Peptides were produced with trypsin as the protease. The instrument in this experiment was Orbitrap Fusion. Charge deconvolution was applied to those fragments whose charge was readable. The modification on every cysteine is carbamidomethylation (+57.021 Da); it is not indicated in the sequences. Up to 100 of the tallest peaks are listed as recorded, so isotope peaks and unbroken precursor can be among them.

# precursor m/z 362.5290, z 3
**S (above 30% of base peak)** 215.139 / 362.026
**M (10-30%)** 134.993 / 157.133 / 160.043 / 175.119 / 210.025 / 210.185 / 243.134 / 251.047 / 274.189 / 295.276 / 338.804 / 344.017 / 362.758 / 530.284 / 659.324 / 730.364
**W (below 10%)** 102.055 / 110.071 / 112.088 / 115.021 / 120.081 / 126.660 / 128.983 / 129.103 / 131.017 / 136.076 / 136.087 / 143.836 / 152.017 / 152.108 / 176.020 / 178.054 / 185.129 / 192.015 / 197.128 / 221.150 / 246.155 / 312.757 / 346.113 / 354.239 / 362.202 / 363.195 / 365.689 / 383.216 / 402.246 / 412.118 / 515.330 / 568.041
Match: LELAEFHAR
ID confidence: firm
Modified residues: none
Elemental formula: C49H76N14O14
Calculated mass: 1084.5665 Da
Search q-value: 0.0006
Peak assignments: 102.06 [imm E], 110.07 [imm H], 112.09 [imm R-NH3], 120.08 [imm F], 175.12 [y1], 215.14 [a2], 243.13 [b2], 246.16 [y2], 365.69 [y6++], 383.22 [y3], 530.28 [y4], 659.32 [y5], 730.36 [y6]